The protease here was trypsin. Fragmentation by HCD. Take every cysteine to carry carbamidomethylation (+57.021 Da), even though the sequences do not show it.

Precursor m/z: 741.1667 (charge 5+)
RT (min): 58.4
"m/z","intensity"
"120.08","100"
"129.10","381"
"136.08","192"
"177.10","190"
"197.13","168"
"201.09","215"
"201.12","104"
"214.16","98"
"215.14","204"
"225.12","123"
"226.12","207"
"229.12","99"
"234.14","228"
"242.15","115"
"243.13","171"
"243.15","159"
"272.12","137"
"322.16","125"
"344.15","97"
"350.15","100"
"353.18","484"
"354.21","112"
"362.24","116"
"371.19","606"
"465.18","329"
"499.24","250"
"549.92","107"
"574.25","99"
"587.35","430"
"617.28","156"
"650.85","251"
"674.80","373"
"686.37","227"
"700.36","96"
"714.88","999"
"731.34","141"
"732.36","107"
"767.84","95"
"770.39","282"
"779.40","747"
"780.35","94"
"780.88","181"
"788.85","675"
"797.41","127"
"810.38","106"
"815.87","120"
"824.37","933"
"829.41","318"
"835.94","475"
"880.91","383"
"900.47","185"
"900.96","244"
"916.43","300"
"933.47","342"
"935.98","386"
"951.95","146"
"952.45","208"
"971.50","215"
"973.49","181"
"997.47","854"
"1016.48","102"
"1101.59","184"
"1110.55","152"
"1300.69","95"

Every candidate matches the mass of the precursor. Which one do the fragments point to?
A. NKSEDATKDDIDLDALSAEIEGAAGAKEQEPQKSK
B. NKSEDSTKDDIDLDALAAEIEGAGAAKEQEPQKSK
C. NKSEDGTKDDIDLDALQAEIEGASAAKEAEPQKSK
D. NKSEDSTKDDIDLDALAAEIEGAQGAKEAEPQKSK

NKSEDSTKDDIDLDALAAEIEGAGAAKEQEPQKSK, candidate B. b and y ions matched: 18 for A, 26 for B, 6 for C and 24 for D.

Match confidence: very high, 99%
Peak assignments:
* 129.10 = y1-H2O
* 201.09 = int(AE)
* 201.12 = int(DI-CO)
* 215.14 = int(EI-CO)
* 225.12 = int(EI-H2O)
* 226.12 = b2-NH3
* 229.12 = int(DI)
* 234.14 = y2
* 243.13 = int(EI)
* 243.15 = b2
* 272.12 = int(AAE)
* 344.15 = int(DDI)
* 354.21 = int(PQK)
* 362.24 = y3
* 371.19 = int(DALA)
* 549.92 = b15+++
* 574.25 = b5
* 587.35 = y5
* 617.28 = b11++
* 650.85 = y12++
* 674.80 = b12++
* 686.37 = y13++
* 714.88 = y14++
* 731.34 = b13++
* 770.39 = y15-H2O++
* 779.40 = y15++
* 780.35 = b14-NH3++
* 788.85 = b14++
* 824.37 = b15++
* 835.94 = y16++
* 880.91 = b16++
* 900.47 = y17++
* 900.96 = y17++ M+1
* 916.43 = b17++
* 935.98 = y18++
* 951.95 = b18++
* 952.45 = b18++ M+1
* 971.50 = y19++
* 973.49 = y8
* 1016.48 = b19++
* 1101.59 = y9
* 1300.69 = y12